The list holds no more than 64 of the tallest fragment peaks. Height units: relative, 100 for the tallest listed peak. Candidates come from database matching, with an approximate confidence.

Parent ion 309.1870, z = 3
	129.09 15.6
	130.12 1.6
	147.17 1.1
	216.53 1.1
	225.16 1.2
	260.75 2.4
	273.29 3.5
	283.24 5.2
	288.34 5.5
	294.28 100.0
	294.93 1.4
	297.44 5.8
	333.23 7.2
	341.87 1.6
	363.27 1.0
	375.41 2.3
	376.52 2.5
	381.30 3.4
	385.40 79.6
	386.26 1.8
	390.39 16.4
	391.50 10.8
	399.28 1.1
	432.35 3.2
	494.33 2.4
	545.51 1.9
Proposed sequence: [Carbamidomethyl]-VSHLVSVK - 85%
PTMs: carbamidomethylation on the N-terminus | Theoretical neutral mass: 924.5393 Da | Error: -0.1 ppm | Bonds covered: 5 of 7 | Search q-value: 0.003 | Observed mass: 924.539 Da | Order not fixed by the main ion series: S2-H3, S6-V7
Matched peaks: 333.23 y3; 432.35 y4; 273.29 y5++; 385.40 y7++; 494.33 b4; 297.44 b5++; 390.39 b7++; 288.34 b5-H2O++; 129.09 a1 or y1-H2O

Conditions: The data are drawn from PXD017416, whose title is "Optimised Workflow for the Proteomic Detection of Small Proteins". Source organism: Bacillus subtilis subsp. subtilis str. 168. Sample details: strain: 168 trp+; material: cells (intracellular proteins); extract: Lys-C digest; method: LTQ Orbitrap Elite, CID. Fragmentation | CID. MS2 resolution: low (0.5 m/z tolerance).